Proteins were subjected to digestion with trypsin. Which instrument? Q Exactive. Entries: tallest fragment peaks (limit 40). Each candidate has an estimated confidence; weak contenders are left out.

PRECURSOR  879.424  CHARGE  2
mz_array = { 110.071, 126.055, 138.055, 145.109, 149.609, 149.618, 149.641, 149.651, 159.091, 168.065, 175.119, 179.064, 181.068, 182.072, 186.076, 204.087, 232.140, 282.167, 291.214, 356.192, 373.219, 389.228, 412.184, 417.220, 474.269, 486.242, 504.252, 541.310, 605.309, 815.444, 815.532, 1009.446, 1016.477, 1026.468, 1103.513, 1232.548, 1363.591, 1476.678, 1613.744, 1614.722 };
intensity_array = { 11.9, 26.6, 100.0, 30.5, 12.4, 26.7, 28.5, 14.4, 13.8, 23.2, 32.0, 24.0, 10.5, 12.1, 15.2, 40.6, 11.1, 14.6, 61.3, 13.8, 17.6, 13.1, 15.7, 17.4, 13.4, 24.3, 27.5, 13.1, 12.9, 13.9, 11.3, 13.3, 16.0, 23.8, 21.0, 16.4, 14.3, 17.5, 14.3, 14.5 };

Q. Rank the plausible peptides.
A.
1. [iTRAQ4plex]-HLMESPANEMTPTR (99%)

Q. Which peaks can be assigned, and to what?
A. 175.119: y1 +R, 373.219: y3 +PT, 474.269: y4 +T, 605.309: y5 +M, 1016.477: y9, 1103.513: y10 +S, 1232.548: y11 +E, 1363.591: y12 +M, 1476.678: y13 +L, 282.167: b1 +[iTRAQ4plex]-H, 356.192: y3-NH3, 412.184: PANE internal, 110.071: H immonium, 145.109: whole tag

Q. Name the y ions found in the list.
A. y1, y3, y4, y5, y9, y10, y11, y12 and y13.